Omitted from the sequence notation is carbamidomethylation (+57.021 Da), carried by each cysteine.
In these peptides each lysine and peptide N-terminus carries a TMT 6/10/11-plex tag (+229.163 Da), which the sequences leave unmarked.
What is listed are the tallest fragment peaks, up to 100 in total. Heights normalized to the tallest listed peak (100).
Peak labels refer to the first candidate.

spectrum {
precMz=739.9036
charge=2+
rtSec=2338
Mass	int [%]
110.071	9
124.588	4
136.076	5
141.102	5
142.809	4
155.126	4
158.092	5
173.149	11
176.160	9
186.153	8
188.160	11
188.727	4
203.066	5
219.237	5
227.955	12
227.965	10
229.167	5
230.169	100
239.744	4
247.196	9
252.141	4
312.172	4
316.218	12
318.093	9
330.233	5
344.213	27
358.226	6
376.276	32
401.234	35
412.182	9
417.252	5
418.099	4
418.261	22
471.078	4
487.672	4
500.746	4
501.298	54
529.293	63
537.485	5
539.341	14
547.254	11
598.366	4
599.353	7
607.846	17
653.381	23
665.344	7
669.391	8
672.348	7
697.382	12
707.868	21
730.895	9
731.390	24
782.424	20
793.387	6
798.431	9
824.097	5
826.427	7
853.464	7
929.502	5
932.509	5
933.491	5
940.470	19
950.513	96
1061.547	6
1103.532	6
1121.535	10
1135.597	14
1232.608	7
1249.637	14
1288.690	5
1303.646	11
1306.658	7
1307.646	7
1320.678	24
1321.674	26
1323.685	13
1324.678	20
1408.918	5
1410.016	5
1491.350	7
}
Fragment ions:
376.276	y1 +K
539.341	y2 +Y
653.381	y3 +N
782.424	y4 +E
853.464	y5 +A
950.513	y6 +P
1135.597	y8 +GQ
344.213	b1 +N
401.234	b2 +G
529.293	b3 +Q
697.382	b5 +PA
826.427	b6 +E
940.470	b7 +N
1103.532	b8 +Y
932.509	y6-H2O
933.491	y6-NH3
1061.547	y7-NH3
316.218	a1
501.298	a3
669.391	a5
798.431	a6
730.895	precursor-H2O++
731.390	precursor-NH3++
412.182	internal PAEN
136.076	imm. Y
230.169	cleaved tag
Best candidate: NGQPAENYK, probability 0.99
Elemental formula: C59[13C]8H105N15[15N]2O20 | Monoisotopic mass: 1477.7931 Da | Error: -0.3 ppm | Bond coverage: 8 of 8 | Termini: one end was not made by the enzyme | Order not shown by the fragments: none

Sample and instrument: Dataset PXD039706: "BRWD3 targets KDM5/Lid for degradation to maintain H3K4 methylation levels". Species of origin: Drosophila melanogaster. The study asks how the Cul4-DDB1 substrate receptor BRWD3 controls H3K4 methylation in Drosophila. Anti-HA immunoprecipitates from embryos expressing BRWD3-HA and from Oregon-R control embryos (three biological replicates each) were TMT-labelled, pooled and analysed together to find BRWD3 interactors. The sample: material: embryos; time: 18-24 h after egg laying; extract: anti-HA immunoprecipitation; mixed conditions: BRWD3-HA IP and Oregon-R control IP, 3 replicates each. The digesting enzyme was trypsin. Spectra from Orbitrap Fusion, fragmentation method HCD.